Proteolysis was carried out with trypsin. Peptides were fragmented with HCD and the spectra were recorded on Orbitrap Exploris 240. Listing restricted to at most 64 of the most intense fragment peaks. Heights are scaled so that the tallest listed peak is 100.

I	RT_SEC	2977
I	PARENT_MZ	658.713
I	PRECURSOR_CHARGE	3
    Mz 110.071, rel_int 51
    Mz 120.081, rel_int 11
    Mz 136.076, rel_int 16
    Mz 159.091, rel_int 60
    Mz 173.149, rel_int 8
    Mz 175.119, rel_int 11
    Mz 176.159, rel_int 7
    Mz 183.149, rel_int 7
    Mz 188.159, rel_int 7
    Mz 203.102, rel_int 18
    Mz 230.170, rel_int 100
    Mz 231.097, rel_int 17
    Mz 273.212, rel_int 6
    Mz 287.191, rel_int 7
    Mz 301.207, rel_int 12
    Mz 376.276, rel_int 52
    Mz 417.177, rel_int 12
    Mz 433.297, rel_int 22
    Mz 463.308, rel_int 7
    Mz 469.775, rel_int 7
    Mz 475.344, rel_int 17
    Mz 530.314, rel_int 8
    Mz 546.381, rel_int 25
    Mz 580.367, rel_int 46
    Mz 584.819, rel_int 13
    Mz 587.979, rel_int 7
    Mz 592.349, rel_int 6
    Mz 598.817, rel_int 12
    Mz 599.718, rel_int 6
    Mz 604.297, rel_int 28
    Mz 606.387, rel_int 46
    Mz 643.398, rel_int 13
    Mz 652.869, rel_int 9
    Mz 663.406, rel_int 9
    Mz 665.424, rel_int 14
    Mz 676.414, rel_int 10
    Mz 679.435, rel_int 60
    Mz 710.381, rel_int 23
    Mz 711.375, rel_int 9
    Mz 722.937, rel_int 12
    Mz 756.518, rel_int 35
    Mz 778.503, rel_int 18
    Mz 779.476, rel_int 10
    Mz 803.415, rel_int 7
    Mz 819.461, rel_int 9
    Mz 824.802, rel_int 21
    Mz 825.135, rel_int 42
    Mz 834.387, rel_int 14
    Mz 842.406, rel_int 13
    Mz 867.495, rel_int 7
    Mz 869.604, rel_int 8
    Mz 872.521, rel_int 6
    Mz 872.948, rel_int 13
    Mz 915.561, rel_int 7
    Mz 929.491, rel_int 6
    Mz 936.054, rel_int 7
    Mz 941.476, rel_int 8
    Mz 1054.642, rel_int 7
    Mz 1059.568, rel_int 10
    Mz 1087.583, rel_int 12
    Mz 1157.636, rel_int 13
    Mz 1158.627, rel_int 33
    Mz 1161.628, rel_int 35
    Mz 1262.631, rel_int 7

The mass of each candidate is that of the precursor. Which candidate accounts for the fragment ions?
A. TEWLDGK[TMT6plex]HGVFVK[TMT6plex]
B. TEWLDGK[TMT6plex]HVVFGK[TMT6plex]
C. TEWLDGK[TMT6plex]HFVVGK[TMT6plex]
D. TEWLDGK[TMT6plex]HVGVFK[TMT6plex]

The answer is TEWLDGK[TMT6plex]HVVFGK[TMT6plex], option B. Matching b and y ions: 12 for A, 14 for B, 12 for C and 12 for D.

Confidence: 99%
Matched peaks:
* 110.071 = imm. H
* 120.081 = imm. F
* 159.091 = imm. W
* 203.102 = a2
* 230.170 = intact tag
* 231.097 = b2
* 376.276 = y1
* 417.177 = b3
* 433.297 = y2
* 530.314 = int. DGK[TMT6plex]
* 580.367 = y3
* 598.817 = b8++
* 643.398 = int. LDGK[TMT6plex]
* 665.424 = y8++
* 679.435 = y4
* 722.937 = y9++
* 778.503 = y5
* 779.476 = y10++
* 872.521 = y11++
* 915.561 = y6
* 1059.568 = b7